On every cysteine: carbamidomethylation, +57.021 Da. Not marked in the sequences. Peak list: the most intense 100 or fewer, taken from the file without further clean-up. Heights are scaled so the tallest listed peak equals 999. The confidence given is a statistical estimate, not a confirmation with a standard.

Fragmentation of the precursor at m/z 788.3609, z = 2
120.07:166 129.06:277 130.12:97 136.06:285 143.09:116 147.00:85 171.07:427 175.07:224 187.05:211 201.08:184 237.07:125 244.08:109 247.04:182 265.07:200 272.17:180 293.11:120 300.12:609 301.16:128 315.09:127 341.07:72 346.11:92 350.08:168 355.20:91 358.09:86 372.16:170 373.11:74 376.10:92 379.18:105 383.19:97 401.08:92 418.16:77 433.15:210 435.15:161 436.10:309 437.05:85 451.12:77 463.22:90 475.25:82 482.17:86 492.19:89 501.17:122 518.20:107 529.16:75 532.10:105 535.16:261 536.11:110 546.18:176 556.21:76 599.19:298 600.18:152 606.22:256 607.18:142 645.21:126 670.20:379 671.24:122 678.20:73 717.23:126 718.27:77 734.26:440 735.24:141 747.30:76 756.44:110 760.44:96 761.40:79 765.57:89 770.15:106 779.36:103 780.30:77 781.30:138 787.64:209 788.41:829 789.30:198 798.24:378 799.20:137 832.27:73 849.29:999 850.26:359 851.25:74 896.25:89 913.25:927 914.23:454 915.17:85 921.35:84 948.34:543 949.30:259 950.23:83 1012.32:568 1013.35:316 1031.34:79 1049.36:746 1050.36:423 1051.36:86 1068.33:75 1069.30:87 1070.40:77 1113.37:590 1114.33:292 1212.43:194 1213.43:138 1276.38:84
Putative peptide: LGEYTVDQAYGGM(ox)R
Certainty: confident, 99%
Elemental formula: C67H102N18O24S; Theoretical neutral mass: 1574.7035 Da; Explained intensity: 39%; Bond coverage: 11 of 13; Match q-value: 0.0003; Protein match: Citrate synthase (A0A913X6D9); Location: 69-82; Observed mass: 1574.707 Da; Residues the ladder does not order: L1-G2, G12-M13
Peak annotations: 136.06 immonium Y; 143.09 a2; 171.07 b2; 175.07 y1; 272.17 a3; 300.12 b3; 379.18 y3; 418.16 y4-H2O; 435.15 a4; 436.10 y4; 437.05 y4 iso1; 463.22 b4; 546.18 b5-H2O; 599.19 y5; 600.18 y5 iso1; 645.21 b6-H2O; 670.20 y6; 671.24 y6 iso1; 779.36 p-H2O^2; 798.24 y7; 799.20 y7 iso1; 896.25 y8-NH3; 913.25 y8; 914.23 y8 iso1; 1012.32 y9; 1013.35 y9 iso1; 1113.37 y10; 1114.33 y10 iso1; 1276.38 y11

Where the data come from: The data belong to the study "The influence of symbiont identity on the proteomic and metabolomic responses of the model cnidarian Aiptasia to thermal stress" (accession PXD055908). The sample was obtained from Exaiptasia diaphana. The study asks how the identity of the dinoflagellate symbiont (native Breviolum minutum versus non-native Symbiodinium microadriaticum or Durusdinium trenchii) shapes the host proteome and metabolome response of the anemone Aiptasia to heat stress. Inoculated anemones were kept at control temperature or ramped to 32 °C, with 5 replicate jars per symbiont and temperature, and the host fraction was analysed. Recorded for this sample: material: host tissue fraction (symbionts removed). Digestion was done with trypsin. How were the spectra acquired? On Orbitrap Fusion Lumos, using HCD. MS2 resolution: low (0.5 m/z tolerance).